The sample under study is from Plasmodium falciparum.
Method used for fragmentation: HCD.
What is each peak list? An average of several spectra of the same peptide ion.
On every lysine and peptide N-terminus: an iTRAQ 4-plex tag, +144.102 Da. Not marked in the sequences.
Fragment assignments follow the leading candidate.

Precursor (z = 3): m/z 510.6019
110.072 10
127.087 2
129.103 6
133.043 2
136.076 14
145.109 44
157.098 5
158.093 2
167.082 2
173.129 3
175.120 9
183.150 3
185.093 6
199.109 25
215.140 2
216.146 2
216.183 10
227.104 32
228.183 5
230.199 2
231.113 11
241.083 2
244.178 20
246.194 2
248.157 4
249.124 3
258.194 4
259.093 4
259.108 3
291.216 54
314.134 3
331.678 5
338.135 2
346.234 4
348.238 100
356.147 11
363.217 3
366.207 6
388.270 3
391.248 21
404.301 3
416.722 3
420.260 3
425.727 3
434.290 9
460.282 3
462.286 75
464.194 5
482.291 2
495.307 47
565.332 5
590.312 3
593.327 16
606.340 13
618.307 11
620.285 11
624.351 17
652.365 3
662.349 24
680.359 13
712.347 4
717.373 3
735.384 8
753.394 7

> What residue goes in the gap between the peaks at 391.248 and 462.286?
The peaks are 71.038 apart, matching alanine (A) with residue mass 71.037.

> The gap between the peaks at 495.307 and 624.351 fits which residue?
Gap 129.044: glutamate (E), residue mass 129.043.

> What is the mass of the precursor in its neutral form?
(m/z − 1.00728) × 3 = 1528.784 Da.

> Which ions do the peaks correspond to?
145.109 = tag ion, 157.098 = int SP-CO, 167.082 = int SP-H2O, 185.093 = int SP, 199.109 = int PE-CO, 216.183 = a1, 227.104 = int PE, 241.083 = int EE-H2O, 244.178 = b1, 248.157 = y3²⁺, 259.093 = int EE, 291.216 = y1, 314.134 = int SPE, 338.135 = int PEE-H2O, 348.238 = y2, 356.147 = int PEE, 391.248 = b2, 416.722 = y6-H2O²⁺, 425.727 = y6²⁺, 434.290 = a3, 462.286 = b3, 495.307 = y3, 565.332 = a4, 593.327 = b4, 606.340 = y4-H2O, 624.351 = y4, 652.365 = a5, 662.349 = b5-H2O, 680.359 = b5, 735.384 = y5-H2O, 753.394 = y5

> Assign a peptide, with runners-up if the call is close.
VFAMSPEEFGK
Probability correct: 99%

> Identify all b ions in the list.
b1, b2, b3, b4 and b5.

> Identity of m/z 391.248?
m/z 391.248 = b2; the first 2 residues (VF), charge 1+.

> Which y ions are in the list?
y1, y2, y3, y4, y5 and y6.